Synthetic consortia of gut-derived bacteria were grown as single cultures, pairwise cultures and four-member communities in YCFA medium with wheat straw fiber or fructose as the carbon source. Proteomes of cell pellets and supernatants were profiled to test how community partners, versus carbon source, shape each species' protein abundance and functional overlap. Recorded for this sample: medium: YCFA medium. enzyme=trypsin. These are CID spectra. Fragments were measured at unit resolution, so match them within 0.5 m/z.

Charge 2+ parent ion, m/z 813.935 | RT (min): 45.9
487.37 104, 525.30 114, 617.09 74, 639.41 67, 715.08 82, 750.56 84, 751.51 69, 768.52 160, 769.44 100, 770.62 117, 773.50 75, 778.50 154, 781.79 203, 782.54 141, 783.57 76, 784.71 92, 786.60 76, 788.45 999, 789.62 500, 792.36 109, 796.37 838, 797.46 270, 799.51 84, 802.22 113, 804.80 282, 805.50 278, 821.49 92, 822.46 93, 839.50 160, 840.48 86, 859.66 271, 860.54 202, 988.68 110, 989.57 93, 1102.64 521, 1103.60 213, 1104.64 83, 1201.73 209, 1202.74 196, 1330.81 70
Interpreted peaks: 487.37 (y4), 788.45 (y7), 859.66 (y8), 988.68 (y9), 1102.64 (y10), 1201.73 (y11), 715.08 (y13²⁺), 525.30 (b5), 639.41 (b6), 768.52 (b7), 839.50 (b8), 750.56 (b7-H2O), 821.49 (b8-H2O), 822.46 (b8-NH3), 804.80 (p-H2O²⁺), 769.44 (b7 13C), 789.62 (y7 13C), 840.48 (b8 13C), 1103.60 (y10 13C), 1202.74 (y11 13C)
Peptide candidates:
1. TPVQVNEAPGFVVNR | 0.99
Modified residues: none
Theoretical neutral mass: 1625.8526 Da
Species: Butyrivibrio fibrisolvens